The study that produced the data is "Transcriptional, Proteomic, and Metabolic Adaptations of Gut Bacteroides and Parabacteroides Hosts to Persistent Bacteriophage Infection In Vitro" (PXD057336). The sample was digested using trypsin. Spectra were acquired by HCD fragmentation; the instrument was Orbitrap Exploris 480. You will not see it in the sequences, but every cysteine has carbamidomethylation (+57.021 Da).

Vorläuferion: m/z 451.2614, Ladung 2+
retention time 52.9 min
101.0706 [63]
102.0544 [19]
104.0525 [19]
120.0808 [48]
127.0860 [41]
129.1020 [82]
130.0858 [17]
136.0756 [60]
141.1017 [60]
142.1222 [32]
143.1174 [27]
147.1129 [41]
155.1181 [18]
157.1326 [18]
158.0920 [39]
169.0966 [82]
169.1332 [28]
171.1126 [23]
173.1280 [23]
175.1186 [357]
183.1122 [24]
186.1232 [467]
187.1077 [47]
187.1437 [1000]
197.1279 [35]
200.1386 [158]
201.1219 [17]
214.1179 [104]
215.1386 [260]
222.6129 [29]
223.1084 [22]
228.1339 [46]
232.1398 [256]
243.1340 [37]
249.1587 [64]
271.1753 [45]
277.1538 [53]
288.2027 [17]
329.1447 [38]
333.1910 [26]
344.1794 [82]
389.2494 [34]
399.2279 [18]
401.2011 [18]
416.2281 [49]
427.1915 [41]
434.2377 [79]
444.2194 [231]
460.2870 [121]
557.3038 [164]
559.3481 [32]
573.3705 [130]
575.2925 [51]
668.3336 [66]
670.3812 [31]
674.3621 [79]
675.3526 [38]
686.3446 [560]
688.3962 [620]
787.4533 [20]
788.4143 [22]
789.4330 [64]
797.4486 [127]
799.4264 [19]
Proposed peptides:
  NVDIATIR 90%
Mods: none | Calculated monoisotopic mass: 900.5029 Da | Error: +5.9 ppm | Share of listed intensity explained: 31% | Bonds covered: 6 of 7 | Observed mass: 900.508 Da
Peaks accounted for:
- 158.0920: y1-NH3
- 175.1186: y1
- 186.1232: a2
- 214.1179: b2
- 271.1753: y2-NH3
- 288.2027: y2
- 329.1447: b3
- 389.2494: y3
- 401.2011: int DIAT
- 460.2870: y4
- 573.3705: y5
- 670.3812: y6-H2O
- 688.3962: y6
Apparently also in the isolation window: TIELPDGR (2+, m/z 450.74): b2 215.1386, y2 232.1398, b3 344.1794, y4 444.2194, y5 557.3038, y6 686.3446, y7 799.4264